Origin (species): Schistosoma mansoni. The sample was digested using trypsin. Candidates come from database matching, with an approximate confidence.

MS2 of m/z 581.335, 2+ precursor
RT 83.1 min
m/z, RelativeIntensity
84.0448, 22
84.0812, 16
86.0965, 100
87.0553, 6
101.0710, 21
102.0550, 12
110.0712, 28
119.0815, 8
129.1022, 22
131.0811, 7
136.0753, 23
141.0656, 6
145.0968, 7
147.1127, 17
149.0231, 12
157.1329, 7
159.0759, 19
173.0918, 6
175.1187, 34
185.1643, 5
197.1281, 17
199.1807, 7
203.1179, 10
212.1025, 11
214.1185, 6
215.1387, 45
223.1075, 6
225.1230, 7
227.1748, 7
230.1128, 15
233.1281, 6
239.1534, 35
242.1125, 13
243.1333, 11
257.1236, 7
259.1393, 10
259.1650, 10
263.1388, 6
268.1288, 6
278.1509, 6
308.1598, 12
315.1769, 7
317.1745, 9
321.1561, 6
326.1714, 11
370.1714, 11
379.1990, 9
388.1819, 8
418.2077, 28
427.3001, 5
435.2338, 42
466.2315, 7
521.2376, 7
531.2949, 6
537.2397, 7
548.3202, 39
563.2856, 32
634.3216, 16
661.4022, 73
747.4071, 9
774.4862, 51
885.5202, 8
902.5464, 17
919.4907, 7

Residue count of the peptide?
The peptide has 10 residues.

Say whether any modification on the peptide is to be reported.
The answer is no.

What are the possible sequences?
TGTQIILPYR
Reliability: 99%

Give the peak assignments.
84.0448 = Q-NH3 immonium; 86.0965 = L/I immonium; 101.0710 = Q immonium; 131.0811 = a2; 136.0753 = Y immonium; 141.0656 = b2-H2O; 159.0759 = b2; 175.1187 = y1; 199.1807 = int. II-CO; 212.1025 = int. TQ-H2O; 227.1748 = int. II; 230.1128 = int. TQ; 242.1125 = b3-H2O; 321.1561 = y2-NH3; 370.1714 = b4-H2O; 388.1819 = b4; 418.2077 = y3-NH3; 435.2338 = y3; 531.2949 = y4-NH3; 548.3202 = y4; 661.4022 = y5; 774.4862 = y6; 885.5202 = y7-NH3; 902.5464 = y7

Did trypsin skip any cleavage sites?
Zero.

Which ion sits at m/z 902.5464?
m/z: 902.5464 | Ion: y7 | Description: the last 7 residues (QIILPYR), charge 1+